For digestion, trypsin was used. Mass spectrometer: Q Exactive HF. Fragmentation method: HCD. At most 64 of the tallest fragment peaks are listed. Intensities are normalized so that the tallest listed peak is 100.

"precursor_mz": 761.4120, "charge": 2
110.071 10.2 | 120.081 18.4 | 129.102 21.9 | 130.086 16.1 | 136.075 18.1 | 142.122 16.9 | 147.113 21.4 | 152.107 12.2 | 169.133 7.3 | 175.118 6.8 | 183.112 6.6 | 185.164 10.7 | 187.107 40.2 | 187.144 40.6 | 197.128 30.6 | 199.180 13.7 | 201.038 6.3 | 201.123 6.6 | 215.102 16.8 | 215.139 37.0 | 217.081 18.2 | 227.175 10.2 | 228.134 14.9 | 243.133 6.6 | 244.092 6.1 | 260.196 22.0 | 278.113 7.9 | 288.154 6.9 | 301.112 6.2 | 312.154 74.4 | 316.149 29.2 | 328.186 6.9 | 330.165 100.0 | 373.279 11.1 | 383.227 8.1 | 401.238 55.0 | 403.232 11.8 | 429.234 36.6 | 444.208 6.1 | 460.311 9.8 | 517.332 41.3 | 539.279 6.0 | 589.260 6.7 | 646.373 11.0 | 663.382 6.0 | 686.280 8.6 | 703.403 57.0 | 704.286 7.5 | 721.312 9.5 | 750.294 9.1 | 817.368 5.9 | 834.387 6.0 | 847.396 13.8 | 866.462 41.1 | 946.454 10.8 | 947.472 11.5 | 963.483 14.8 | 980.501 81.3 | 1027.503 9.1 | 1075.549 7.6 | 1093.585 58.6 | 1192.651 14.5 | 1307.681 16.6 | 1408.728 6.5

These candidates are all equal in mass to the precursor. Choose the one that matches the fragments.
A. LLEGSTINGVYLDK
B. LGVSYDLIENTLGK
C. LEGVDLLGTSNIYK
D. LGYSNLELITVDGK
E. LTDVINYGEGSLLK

E
b and y ions matched: 3 for A, 2 for B, 3 for C, 2 for D and 16 for E.

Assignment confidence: very high, 99%
Annotation: b3 = 330.165, y9 = 980.501, b3-H2O = 312.154, y10 = 1093.585, y7 = 703.403, a4 = 401.238, y5 = 517.332, y8 = 866.462, a2 = 187.144, internal-DV-CO = 187.107, b2 = 215.139, b4 = 429.234, b2-H2O = 197.128, internal-TDV = 316.149, y2 = 260.196, y1-H2O = 129.102, y1 = 147.113, internal-TD = 217.081, imm(Y) = 136.075, internal-DV = 215.102, y12 = 1307.681, y1-NH3 = 130.086, internal-IN = 228.134, y9-NH3 = 963.483, y11 = 1192.651, internal-LL-CO = 199.180, y3 = 373.279, y6 = 646.373, internal-LL = 227.175, y4 = 460.311, internal-NY = 278.113, internal-DVI = 328.186, internal-SL = 201.123, internal-SL-H2O = 183.112, y13 = 1408.728, internal-GEG = 244.092